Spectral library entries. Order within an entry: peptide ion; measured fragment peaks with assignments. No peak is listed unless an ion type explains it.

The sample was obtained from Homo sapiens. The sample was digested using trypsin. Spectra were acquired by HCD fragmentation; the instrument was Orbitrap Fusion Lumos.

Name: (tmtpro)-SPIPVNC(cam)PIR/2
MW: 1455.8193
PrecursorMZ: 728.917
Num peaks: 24
175.119 140 y1
305.215 103 whole tag
311.172 61 internal PVN
364.253 117 a1
368.230 177 y3-NH3
385.256 79 y3
392.247 584 b1
471.203 69 internal PVNC(cam)
528.261 48 y4-NH3
545.287 55 y4
574.390 156 a3
602.385 476 b3
642.304 46 y5-NH3
659.330 47 y5
681.340 49 internal PIPVNC(cam)
719.916 62 p-H2O^2
720.409 43 p-NH3^2
798.507 75 b5
838.424 163 y7-NH3
855.451 511 y7
912.549 79 b6
1048.561 39 y9-NH3
1065.588 999 y9
1072.578 76 b7
Reliability: 99%

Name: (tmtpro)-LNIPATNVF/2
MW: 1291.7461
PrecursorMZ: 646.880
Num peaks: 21
120.081 33 Imm-F
166.086 43 y1
252.134 500 internal PAT-H2O
265.155 87 y2
270.145 218 internal PAT
305.215 31 whole tag
315.166 51 internal TNV
384.188 226 internal PATN
390.304 33 a1
418.299 176 b1
483.256 105 internal PATNV
504.347 34 a2
532.342 999 b2
617.431 371 a3
631.309 32 y6-NH3
742.479 21 b4
785.521 34 a5
813.516 195 b5
896.553 69 b6-H2O
914.563 64 b6
1028.606 81 b7
Reliability: 99%

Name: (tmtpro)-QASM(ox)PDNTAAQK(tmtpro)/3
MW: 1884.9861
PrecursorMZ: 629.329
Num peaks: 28
185.092 47 internal PD-CO
213.087 198 internal PD
216.098 73 internal NT
281.680 77 y2-NH3^2
305.214 156 whole tag
327.130 255 internal PDN
428.178 120 internal PDNT
433.273 236 b1
451.320 715 y1
504.311 261 b2
561.368 58 y2-H2O
562.353 196 y2-NH3
573.332 206 b3-H2O
579.379 481 y2
591.342 394 b3
633.391 44 y3-NH3
650.416 771 y3
674.379 311 b4-CH4SO
704.428 48 y4-NH3
720.367 169 b4-H2O
721.453 315 y4
738.378 999 b4
822.501 76 y5
886.457 57 b6-CH4SO
936.544 60 y6
950.457 117 b6
1000.502 42 b7-CH4SO
1064.496 53 b7
Reliability: 90%

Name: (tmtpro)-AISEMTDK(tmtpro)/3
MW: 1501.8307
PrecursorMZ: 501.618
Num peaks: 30
189.087 53 internal SE-CO
199.071 97 internal SE-H2O
205.100 33 internal MT-CO
215.085 23 internal MT-H2O
217.082 106 internal SE
233.095 59 internal MT
283.677 24 y2^2
305.214 147 whole tag
334.201 17 y3^2
348.257 49 a1
376.252 418 b1
390.716 24 y4-H2O^2
451.320 831 y1
461.341 45 a2
489.336 391 b2
548.336 23 y2-H2O
548.372 29 a3
558.358 260 b3-H2O
566.347 652 y2
576.368 335 b3
667.395 455 y3
677.416 185 a4
687.400 157 b4-H2O
705.411 999 b4
780.426 37 y4-H2O
798.435 52 y4
808.457 35 a5
836.451 142 b5
909.469 17 y5-H2O
996.500 16 y6-H2O
Reliability: 99%